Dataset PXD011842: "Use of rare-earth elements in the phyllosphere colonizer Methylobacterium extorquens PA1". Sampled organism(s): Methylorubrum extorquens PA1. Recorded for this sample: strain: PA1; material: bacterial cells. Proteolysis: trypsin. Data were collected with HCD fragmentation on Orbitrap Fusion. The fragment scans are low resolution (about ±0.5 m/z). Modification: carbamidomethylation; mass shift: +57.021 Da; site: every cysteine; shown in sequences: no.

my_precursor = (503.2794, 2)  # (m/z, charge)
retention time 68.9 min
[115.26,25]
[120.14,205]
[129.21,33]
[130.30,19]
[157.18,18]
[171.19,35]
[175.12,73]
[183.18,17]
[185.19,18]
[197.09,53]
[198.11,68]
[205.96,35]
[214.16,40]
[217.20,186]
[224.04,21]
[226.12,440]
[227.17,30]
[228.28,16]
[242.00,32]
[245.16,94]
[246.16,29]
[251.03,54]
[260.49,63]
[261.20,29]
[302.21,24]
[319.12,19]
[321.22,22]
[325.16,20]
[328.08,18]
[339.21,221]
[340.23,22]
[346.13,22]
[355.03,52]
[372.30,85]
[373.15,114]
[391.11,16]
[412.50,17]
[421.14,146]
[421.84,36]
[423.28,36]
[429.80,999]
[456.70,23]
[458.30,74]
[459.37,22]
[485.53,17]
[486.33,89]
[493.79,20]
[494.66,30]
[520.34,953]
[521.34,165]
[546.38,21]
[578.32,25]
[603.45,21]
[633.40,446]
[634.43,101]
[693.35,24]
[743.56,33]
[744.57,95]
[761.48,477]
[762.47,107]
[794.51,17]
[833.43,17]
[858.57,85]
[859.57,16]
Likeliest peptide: FPQLPFTR [firm, 99%]
Mods: none; Error: -0.1 ppm; Share of listed intensity explained: 65%; Bond coverage: 6 of 7; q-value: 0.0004; Precursor neutral mass: 1004.544 Da
Matched peaks: y1 at 175.12; y3 at 423.28; y4 at 520.34; y5 at 633.40; y6 at 761.48; y7 at 858.57; y7 2+ at 429.80; b2 at 245.16; b3 at 373.15; b4 at 486.33; y1-H2O at 157.18; y6-H2O at 743.56; y6-H2O 2+ at 372.30; a2 at 217.20; a4 at 458.30; y4 13C at 521.34; y5 13C at 634.43; y6 13C at 762.47; y7 13C at 859.57